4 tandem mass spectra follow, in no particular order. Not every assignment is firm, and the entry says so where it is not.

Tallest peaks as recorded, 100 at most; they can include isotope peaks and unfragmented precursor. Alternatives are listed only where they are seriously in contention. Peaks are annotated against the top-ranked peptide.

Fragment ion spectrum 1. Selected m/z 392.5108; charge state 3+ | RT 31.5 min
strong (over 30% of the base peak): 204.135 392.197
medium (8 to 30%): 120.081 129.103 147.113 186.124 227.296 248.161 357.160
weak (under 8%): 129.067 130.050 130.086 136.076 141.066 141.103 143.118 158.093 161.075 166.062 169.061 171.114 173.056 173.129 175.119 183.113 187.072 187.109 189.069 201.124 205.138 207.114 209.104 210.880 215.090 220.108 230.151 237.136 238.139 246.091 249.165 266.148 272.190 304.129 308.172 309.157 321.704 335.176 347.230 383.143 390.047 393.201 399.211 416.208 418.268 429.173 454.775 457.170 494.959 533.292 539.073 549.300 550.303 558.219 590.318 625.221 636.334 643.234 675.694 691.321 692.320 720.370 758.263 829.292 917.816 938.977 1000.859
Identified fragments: 129.103 y1-H2O, 130.086 y1-NH3, 147.113 y1, 201.124 y4-NH3++, 230.151 y2-H2O, 237.136 b2, 238.139 b2 iso1, 248.161 y2, 249.165 y2 iso1, 308.172 b3, 347.230 y3, 418.268 y4, 429.173 a4, 457.170 b4, 533.292 y5, 590.318 y6, 625.221 b6-H2O, 643.234 b6, 758.263 b7, 829.292 b8
Sequence: VHAC[+45.9877]EGDAVTK
Confidence in the match: 99%
Mods: methylthio (MMTS) blocking on C4
Matched intensity: 24%
Cleavage: one end was not made by the enzyme
Residues the ladder does not order: V1-H2

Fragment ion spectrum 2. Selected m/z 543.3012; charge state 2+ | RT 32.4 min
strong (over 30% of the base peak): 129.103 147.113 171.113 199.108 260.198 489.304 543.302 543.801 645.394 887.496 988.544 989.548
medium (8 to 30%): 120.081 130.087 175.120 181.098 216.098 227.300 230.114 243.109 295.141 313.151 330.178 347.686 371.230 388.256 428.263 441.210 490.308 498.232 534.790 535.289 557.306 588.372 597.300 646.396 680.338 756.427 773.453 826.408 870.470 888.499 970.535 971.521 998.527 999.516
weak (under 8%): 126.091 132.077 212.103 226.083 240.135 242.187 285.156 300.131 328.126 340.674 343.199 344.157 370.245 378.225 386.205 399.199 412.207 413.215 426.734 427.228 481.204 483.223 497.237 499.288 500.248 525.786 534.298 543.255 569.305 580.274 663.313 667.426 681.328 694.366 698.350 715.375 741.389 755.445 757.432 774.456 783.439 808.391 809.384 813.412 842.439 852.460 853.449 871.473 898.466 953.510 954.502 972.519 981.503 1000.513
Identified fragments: 129.103 y1-H2O, 130.087 y1-NH3, 147.113 y1, 171.113 a2, 181.098 b2-H2O, 199.108 b2, 212.103 int(TQ-H2O), 216.098 int(TN), 230.114 int(TQ), 242.187 y2-H2O, 243.109 int(NQ), 260.198 y2, 285.156 a3, 295.141 b3-H2O, 300.131 int(NQG), 313.151 b3, 343.199 int(TQL), 344.157 int(TNQ), 370.245 y3-H2O, 371.230 y3-NH3, 378.225 y7-H2O++, 386.205 int(QGVT), 388.256 y3, 399.199 int(NQGV), 413.215 a4, 441.210 b4, 481.204 b5-NH3, 489.304 y4, 490.308 y4 iso1, 498.232 b5, 534.298 prec-H2O++, 534.790 prec-NH3++, 535.289 prec-NH3++ iso1, 543.302 prec++, 569.305 a6, 580.274 b6-NH3, 588.372 y5, 597.300 b6, 645.394 y6, 646.396 y6 iso1, 680.338 b7-H2O, 681.328 b7-NH3, 698.350 b7, 755.445 y7-H2O, 756.427 y7-NH3, 757.432 y7-NH3 iso1, 773.453 y7, 774.456 y7 iso1, 808.391 b8-H2O, 809.384 b8-NH3, 826.408 b8, 870.470 y8-NH3, 871.473 y8-NH3 iso1, 887.496 y8, 888.499 y8 iso1, 970.535 y9-H2O, 971.521 y9-NH3, 972.519 y9-NH3 iso1, 988.544 y9, 989.548 y9 iso1
Sequence: PTNQGVTQLK
Confidence in the match: 99%
Mods: none
Matched intensity: 78%
Residues the ladder does not order: none

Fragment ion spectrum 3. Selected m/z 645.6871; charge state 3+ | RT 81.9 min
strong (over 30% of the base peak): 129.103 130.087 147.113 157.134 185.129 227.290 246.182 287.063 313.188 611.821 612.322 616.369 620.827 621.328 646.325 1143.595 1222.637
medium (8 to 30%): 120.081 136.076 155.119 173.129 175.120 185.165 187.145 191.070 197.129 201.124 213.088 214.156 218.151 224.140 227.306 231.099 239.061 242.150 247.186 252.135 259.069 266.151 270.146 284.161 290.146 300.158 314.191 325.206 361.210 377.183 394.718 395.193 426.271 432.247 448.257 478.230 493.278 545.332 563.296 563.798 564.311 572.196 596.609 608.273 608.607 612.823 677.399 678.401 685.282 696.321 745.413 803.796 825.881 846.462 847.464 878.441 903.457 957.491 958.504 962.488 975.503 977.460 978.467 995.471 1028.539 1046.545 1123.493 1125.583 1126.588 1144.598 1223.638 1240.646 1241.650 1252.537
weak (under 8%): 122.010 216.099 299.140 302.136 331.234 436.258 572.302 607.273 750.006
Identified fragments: nothing assigned
Sequence: not identified

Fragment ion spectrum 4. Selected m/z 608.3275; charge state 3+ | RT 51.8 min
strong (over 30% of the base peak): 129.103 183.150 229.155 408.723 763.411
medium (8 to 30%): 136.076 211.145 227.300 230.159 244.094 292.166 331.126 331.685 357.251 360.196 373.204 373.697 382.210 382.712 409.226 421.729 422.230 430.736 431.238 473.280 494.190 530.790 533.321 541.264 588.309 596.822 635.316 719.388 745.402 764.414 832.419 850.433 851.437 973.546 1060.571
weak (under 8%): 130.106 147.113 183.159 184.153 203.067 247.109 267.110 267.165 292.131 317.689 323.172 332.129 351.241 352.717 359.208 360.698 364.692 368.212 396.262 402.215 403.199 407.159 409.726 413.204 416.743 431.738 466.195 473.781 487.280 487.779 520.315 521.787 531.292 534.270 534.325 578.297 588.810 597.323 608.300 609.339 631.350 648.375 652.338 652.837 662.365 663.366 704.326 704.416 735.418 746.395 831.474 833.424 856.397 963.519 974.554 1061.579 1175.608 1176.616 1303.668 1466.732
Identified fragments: 136.076 imm(Y), 203.067 int(SD), 211.145 y2-H2O, 229.155 y2, 230.159 y2 iso1, 244.094 int(DQ), 267.110 int(HE), 267.165 b5++, 292.131 int(QY), 292.166 int(YK), 323.172 b6-NH3++, 331.126 int(SDQ), 331.685 b6++, 332.129 int(SDQ) iso1, 357.251 y3, 373.204 b7-H2O++, 373.697 b7-NH3++, 382.210 b7++, 382.712 b7++ iso1, 396.262 b4, 407.159 int(DQY), 413.204 int(PISD), 421.729 b8-H2O++, 422.230 b8-H2O++ iso1, 430.736 b8++, 431.238 b8++ iso1, 431.738 b8++ iso2, 487.280 b9++, 494.190 int(SDQY), 520.315 y4, 521.787 b10-H2O++, 530.790 b10++, 531.292 b10++ iso1, 533.321 b5, 534.325 b5 iso1, 541.264 int(PISDQ), 578.297 int(PLHET), 588.309 b11++, 588.810 b11++ iso1, 631.350 y5-NH3, 648.375 y5, 652.338 b12++, 652.837 b12++ iso1, 662.365 b6, 663.366 b6 iso1, 704.326 int(PISDQY), 735.418 a7, 745.402 b7-H2O, 763.411 b7, 764.414 b7 iso1, 832.419 y7-H2O, 833.424 y7-H2O iso1, 850.433 y7, 851.437 y7 iso1, 963.519 y8, 973.546 b9, 974.554 b9 iso1, 1175.608 b11, 1176.616 b11 iso1, 1303.668 b12, 1466.732 b13
Sequence: KGPLHETPISDQYKPL
Confidence in the match: 99%
Mods: none
Matched intensity: 65%
Cleavage: one end was not made by the enzyme
Residues the ladder does not order: K1-L4, P15-L16

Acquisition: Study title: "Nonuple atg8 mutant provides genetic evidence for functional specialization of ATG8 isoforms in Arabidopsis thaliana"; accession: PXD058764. The sample comes from Arabidopsis thaliana. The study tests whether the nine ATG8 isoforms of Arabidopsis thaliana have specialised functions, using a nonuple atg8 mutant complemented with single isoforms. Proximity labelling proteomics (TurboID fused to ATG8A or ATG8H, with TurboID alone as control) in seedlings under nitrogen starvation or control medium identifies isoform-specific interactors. Seedlings in ½ MS or nitrogen-free ½ MS overnight, 50 µM biotin 1 h; streptavidin pull-down, on-bead trypsin digestion; nanoLC C18 120 min gradient, Orbitrap Exploris 480 DDA with FAIMS (CV −45/−60/−75 V). Recorded for this sample: strain: Col-0; material: seedlings, 7-day-old; extract: streptavidin pull-down of biotinylated proteins, on-bead trypsin digest. Digestion of the proteins employed trypsin. Instrument: Orbitrap Exploris 480; fragmentation: HCD.